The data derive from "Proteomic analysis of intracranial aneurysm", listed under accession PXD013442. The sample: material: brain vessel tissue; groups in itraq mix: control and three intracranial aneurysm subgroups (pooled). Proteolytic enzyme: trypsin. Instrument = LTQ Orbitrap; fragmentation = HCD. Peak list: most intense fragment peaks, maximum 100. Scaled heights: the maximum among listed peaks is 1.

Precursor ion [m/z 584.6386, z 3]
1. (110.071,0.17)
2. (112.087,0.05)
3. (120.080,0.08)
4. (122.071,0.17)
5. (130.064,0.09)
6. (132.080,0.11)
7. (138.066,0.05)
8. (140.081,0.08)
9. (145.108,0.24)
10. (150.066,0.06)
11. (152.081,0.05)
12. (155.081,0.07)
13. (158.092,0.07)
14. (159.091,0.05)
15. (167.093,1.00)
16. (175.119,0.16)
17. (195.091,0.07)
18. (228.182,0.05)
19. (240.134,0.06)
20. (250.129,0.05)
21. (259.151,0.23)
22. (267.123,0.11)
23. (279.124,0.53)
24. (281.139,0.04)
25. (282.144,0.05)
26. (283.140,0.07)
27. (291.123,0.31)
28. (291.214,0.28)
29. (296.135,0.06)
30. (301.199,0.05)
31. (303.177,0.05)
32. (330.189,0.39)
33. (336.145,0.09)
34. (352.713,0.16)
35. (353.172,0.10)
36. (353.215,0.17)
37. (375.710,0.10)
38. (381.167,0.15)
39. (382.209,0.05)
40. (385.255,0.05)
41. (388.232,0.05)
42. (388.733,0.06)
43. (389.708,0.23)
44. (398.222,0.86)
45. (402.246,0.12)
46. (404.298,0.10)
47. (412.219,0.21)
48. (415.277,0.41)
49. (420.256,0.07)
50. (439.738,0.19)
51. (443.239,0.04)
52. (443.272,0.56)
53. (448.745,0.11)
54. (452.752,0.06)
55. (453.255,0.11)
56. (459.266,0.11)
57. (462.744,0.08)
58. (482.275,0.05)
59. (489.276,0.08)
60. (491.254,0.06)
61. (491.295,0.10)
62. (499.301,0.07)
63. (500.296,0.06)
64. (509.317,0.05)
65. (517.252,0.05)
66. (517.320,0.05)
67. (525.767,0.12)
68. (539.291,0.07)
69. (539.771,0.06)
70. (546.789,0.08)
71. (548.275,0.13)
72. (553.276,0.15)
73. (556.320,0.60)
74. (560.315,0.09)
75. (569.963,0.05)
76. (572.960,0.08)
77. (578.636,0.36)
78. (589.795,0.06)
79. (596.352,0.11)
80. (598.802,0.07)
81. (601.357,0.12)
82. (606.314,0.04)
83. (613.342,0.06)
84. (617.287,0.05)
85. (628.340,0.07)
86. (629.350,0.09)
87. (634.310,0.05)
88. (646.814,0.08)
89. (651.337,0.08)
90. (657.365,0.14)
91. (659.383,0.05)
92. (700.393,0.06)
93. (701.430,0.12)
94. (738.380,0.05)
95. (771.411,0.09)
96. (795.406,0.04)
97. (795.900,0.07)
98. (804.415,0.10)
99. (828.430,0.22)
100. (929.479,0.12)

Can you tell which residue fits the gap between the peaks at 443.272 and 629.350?
A difference of 186.078 is observed; it matches tryptophan (W), residue mass 186.079.

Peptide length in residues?
14 residues long.

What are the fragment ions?
y1 +R	175.119
y3 +QV	402.246
y4 +G	459.266
y5 +P	556.320
y6 +T	657.365
y7 +N	771.411
y8 +G	828.430
y9 +T	929.479
b1 +[iTRAQ4plex]-N	259.151
b2 +A	330.189
b3 +L	443.272
b4 +W	629.350
b5^2+ +H[Carbamidomethyl]	412.219
b6^2+ +T	462.744
b7^2+ +G	491.254
b8^2+ +N	548.275
b9^2+ +T	598.802
y1-NH3	158.092
y5-NH3	539.291
y10-H2O^2+	553.276
y11-NH3^2+	646.814
y13-H2O^2+	738.380
b9-H2O^2+	589.795
a3	415.277
a4	601.357
precursor-H2O^3+	578.636
int PGQ	283.140
int PGQV	382.209
imm H	110.071
imm R-NH3	112.087
imm W	159.091
tag ion	145.108

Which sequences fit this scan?
* [iTRAQ4plex]-NALWH[Carbamidomethyl]TGNTPGQVR (probable)

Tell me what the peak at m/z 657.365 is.
m/z 657.365 is due to y6, that is, the last 6 residues (TPGQVR), charge 1+.

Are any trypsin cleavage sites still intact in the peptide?
Missed sites: 0.

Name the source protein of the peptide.
Thrombospondin-1 (THBS1, P07996), residues 1078 to 1091; it is shared, with other genes numbering 1.

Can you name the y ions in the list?
y1, y3, y4, y5, y6, y7, y8 and y9.